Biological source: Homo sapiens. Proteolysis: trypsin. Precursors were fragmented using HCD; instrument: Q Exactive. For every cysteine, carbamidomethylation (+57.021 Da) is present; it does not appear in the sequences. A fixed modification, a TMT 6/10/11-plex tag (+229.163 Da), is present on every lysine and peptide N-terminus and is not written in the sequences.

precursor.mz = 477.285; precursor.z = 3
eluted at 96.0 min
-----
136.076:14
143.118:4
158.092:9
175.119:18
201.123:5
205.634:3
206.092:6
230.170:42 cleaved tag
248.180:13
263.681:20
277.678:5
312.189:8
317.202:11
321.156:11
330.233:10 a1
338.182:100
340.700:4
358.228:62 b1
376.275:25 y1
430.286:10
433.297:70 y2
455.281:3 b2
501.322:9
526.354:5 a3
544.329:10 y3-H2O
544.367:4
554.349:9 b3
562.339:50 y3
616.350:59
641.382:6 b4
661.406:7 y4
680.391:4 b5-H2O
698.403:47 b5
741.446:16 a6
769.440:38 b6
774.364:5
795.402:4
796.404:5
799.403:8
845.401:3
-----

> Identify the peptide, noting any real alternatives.
1. QPVSGAVEGK [0.99]

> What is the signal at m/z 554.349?
The peak at m/z 554.349 is assigned to b3, which represents the first 3 residues (QPV), charge 1+.